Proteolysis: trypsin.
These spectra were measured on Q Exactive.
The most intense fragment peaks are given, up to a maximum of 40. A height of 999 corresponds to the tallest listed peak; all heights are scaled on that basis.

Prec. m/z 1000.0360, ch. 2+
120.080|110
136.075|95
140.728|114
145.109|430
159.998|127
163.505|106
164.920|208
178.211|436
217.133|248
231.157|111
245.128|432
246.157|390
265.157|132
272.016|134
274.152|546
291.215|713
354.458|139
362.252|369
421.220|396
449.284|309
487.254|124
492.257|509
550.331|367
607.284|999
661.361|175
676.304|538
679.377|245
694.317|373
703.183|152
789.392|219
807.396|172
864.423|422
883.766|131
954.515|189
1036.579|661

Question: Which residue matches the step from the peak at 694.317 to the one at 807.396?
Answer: The gap amounts to 113.079; the matching residue is leucine or isoleucine (L/I) at residue mass 113.084.

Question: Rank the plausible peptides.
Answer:
1) (+144.10)-EFADSLGVPFLETSAK(+144.10) (99%)

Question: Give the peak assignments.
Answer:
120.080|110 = Imm-F
136.075|95 = ?
140.728|114 = ?
145.109|430 = whole tag
159.998|127 = ?
163.505|106 = ?
164.920|208 = ?
178.211|436 = ?
217.133|248 = int. PF-CO
231.157|111 = ?
245.128|432 = int. PF
246.157|390 = a1
265.157|132 = ?
272.016|134 = ?
274.152|546 = b1
291.215|713 = y1
354.458|139 = ?
362.252|369 = y2
421.220|396 = b2
449.284|309 = y3
487.254|124 = int. PFLE
492.257|509 = b3
550.331|367 = y4
607.284|999 = b4
661.361|175 = y5-H2O
676.304|538 = b5-H2O
679.377|245 = y5
694.317|373 = b5
703.183|152 = ?
789.392|219 = b6-H2O
807.396|172 = b6
864.423|422 = b7
883.766|131 = ?
954.515|189 = ?
1036.579|661 = y8

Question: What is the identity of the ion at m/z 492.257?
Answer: The ion b3 accounts for m/z 492.257: the first 3 residues (EFA), charge 1+.

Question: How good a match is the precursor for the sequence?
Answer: The expected m/z is 1000.0349, making the error +1.1 ppm.

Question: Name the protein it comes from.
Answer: Ras-related protein Rab-1B (Rab1b, Q9D1G1), residues 138 to 153.